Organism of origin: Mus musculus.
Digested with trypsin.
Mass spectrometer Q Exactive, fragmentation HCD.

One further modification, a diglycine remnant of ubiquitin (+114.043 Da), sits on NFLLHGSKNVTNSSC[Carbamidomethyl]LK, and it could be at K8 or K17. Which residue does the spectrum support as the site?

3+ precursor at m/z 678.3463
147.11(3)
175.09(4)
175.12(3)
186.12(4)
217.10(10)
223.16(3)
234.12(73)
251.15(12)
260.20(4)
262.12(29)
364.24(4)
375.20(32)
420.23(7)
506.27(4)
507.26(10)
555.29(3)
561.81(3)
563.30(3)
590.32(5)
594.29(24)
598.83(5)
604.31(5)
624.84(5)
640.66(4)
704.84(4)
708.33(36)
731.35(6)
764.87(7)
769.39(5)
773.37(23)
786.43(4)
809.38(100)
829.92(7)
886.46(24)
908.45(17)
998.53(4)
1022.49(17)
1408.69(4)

A fit to y5 at 594.29, y7 at 809.38 and y8 at 908.45 is obtained with K8 and not with K17. site: K8 | peptide: NFLLHGSK[GG]NVTNSSC[Carbamidomethyl]LK.

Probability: 99%
Assignments:
- y7, 809.38
- a2, 234.12
- y6, 708.33
- b3, 375.20
- b2, 262.12
- y5, 594.29
- y15++, 886.46
- y13++, 773.37
- y9, 1022.49
- y8, 908.45
- int LH, 251.15
- y4, 507.26
- y3, 420.23
- y13-NH3++, 764.87
- y14++, 829.92
- b7, 769.39
- b10-NH3++, 604.31
- y12, 1408.69
- b8++, 506.27
- y12++, 704.84
- int LLH, 364.24
- y2, 260.20
- b9++, 563.30
- y1, 147.11
- int LH-CO, 223.16